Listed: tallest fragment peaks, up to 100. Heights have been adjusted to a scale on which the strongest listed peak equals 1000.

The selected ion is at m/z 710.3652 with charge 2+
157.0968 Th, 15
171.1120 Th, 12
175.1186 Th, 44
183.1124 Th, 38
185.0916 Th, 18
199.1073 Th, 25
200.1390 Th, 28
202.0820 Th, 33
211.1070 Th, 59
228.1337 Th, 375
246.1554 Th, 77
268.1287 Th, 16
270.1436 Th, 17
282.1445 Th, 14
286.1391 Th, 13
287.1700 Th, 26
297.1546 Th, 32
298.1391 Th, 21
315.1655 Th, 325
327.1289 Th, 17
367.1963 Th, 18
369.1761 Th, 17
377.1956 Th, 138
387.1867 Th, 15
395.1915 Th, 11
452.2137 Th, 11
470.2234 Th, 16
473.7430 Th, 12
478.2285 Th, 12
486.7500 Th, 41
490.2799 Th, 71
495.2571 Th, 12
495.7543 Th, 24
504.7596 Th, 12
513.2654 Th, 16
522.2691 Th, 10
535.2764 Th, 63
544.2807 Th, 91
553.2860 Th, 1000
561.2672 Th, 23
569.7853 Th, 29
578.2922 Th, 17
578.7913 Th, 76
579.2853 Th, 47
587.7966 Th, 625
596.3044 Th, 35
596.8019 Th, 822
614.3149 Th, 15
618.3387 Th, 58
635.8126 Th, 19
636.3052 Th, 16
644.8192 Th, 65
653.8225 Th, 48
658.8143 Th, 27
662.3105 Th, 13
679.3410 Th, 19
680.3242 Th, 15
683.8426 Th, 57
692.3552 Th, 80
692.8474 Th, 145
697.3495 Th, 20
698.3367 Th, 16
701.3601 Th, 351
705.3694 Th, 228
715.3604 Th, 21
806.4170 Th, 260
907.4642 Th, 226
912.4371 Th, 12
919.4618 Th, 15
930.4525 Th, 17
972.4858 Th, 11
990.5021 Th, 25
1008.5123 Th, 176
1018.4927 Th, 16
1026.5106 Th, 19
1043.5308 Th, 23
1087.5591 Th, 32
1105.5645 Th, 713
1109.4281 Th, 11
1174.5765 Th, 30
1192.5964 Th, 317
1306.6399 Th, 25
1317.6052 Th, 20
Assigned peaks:
y1: 175.1186
y2: 246.1554
y3: 377.1956
y4: 490.2799
y5: 618.3387
y6: 705.3694
y7: 806.4170
y8: 907.4642
y9: 1008.5123
y9^2+: 504.7596
y10: 1105.5645
y10^2+: 553.2860
y11: 1192.5964
y11^2+: 596.8019
y12: 1306.6399
y12^2+: 653.8225
b2: 228.1337
b3: 315.1655
b5: 513.2654
b6: 614.3149
b7: 715.3604
b9: 930.4525
b10: 1043.5308
b11: 1174.5765
y9-18: 990.5021
y9-18^2+: 495.7543
y10-18: 1087.5591
y10-18^2+: 544.2807
y11-18^2+: 587.7966
y12-18^2+: 644.8192
b2-17: 211.1070
b3-18: 297.1546
b3-17: 298.1391
b4-17: 395.1915
b5-18: 495.2571
b6-18: 596.3044
b7-18: 697.3495
b7-17: 698.3367
b9-18: 912.4371
b10-17: 1026.5106
a2: 200.1390
a3: 287.1700
p-18^2+: 701.3601
internal SP-28: 157.0968
internal PT-28: 171.1120
internal SP: 185.0916
internal PT: 199.1073
internal NS: 202.0820
internal SPT-18: 268.1287
internal SPT: 286.1391
internal SPTT: 387.1867
Assignment: LNSPTTTSQIMAR (secure)
Modified residues: none
Molecular formula: C58H102N18O21S
Mass error: -2.1 ppm
Intensity explained: 88%
Measured neutral mass: 1418.716 Da
Order not fixed by the main ion series: none

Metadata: Experimental condition: run type: standard. MS/MS fragmentation: HCD. Origin: chemical peptide synthesis.